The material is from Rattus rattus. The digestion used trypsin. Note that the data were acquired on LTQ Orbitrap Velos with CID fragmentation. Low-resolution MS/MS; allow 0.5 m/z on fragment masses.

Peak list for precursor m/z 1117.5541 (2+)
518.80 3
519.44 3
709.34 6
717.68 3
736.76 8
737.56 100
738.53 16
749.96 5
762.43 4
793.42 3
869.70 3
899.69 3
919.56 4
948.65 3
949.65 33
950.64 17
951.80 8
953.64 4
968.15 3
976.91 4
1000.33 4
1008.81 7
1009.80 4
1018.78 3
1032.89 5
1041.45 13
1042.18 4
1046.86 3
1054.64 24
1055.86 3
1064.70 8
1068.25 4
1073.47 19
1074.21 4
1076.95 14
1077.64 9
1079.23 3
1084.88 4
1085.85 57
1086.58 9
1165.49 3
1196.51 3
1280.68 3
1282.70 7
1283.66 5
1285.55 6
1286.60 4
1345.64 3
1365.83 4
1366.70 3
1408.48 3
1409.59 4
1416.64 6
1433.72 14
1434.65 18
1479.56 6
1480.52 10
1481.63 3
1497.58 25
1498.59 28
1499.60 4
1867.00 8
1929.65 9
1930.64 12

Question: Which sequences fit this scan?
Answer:
- [+304.2054]-K[+304.2054]PDSM[+15.9949]VTNSSTENEA (99%)

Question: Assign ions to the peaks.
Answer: 737.56: b1, 738.53: b1 isotope, 949.65: b3, 950.64: b3 isotope, 1282.70: b6, 1283.66: b6 isotope, 1285.55: y12, 1286.60: y12 isotope, 1365.83: b7-H2O, 1479.56: y14-H2O, 1480.52: y14-NH3, 1481.63: y14-NH3 isotope, 1497.58: y14, 1498.59: y14 isotope

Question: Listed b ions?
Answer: b1, b3 and b6.

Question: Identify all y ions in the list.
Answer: y12 and y14.

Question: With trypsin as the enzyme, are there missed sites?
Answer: No missed cleavages.